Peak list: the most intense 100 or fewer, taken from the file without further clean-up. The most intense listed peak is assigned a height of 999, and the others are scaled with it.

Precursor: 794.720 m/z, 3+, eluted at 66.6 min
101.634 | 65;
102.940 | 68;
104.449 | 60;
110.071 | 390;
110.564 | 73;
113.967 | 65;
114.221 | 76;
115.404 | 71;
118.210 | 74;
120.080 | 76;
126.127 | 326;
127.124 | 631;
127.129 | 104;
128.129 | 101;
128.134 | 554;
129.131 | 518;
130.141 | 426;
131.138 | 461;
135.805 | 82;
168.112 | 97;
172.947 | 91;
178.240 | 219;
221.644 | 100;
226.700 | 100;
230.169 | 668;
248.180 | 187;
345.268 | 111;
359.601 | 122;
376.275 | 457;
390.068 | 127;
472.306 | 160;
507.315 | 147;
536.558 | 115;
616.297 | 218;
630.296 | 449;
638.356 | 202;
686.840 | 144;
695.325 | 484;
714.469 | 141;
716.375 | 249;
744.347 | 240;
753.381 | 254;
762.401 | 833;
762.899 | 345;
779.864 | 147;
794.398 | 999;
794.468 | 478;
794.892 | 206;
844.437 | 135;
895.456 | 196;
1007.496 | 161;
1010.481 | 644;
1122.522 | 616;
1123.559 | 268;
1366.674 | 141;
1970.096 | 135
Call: NK(tmt)EDQYDHLDAADMMK(tmt) (0.98)
Modified residues: a TMT 6/10/11-plex tag on K2 and a TMT 6/10/11-plex tag on K16; Calculated mass: 2381.1397 Da; Explained intensity: 59%; Bonds covered: 13 of 15; From protein: Heat shock 70 kDa protein 4 (HSPA4, A0ABI7ZTF3); Position in protein: 736-751
Peak labels:
y1+	376.275
y2+	507.315
y3+	638.356
y4+	753.381
y6+	895.456
y7+	1010.481
y8+	1123.559
b2+	472.306
b4+	716.375
b5+	844.437
b6+	1007.496
b7+	1122.522
b8++	630.296
b9++	686.840
b10++	744.347
b11++	779.864
Imm-H	110.071
tag ion	230.169
reporter	126.127
reporter	127.124
reporter	127.129
reporter	128.129
reporter	128.134
reporter	129.131
reporter	130.141
reporter	131.138

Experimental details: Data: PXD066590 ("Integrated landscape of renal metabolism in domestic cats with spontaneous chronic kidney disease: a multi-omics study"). Species: Felis catus. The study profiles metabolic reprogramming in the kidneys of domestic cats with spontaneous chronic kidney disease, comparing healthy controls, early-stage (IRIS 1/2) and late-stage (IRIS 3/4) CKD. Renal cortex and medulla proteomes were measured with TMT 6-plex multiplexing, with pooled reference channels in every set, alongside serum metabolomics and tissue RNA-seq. Recorded for this sample: material: kidney cortex. Proteins were proteolysed with trypsin. Which instrument? Orbitrap Fusion Lumos.